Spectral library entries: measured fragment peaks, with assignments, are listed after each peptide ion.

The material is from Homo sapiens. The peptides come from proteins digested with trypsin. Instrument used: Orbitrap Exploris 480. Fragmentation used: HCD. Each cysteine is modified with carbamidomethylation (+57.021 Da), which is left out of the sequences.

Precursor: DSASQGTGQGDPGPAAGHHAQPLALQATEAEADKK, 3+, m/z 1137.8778
129.055=11
129.103=8 y1-18
131.071=19
147.113=4 y1
149.081=20
167.092=5
185.056=5 b2-18
187.097=4
205.108=8
223.118=10
228.579=10
241.129=6
256.093=11 b3-18
275.209=11 y2
279.145=7
297.155=8 int AQP
315.166=6 int ADK
343.126=6 b4-18
361.135=4 b4
371.191=4
389.201=4
461.273=5 y4
471.185=4 b5-18
489.196=4 b5
516.205=5
546.215=4 b6
627.326=7
647.262=5 b7
661.354=7 y6
725.349=4
731.296=5
772.869=7
891.449=6 y8
910.980=5 y17^2
924.446=13
962.482=6 y9
964.414=7 b21^2
986.377=6 b11-18
1003.459=4
1004.382=10 b11
1008.018=5 y19^2
1043.535=5 y20^2
1047.180=6
1067.517=6
1090.535=6 y10
1120.550=7
1127.576=6 y22^2
1131.875=5 parent-18^3
1156.092=5 y23^2
1195.617=11 y24-18^2
1203.622=6 y11
1204.621=100 y24^2
1262.135=4 y25^2
1274.657=7 y12
1290.646=13 y26^2
1346.662=5
1383.184=11 y28^2
1433.708=4 y29^2
1462.227=11 y30^2
1484.794=23 y14
1517.743=5 y31-17^2
1569.214=4 b33^2
1683.902=4 y16
1820.948=5 y17
Probability correct: 99%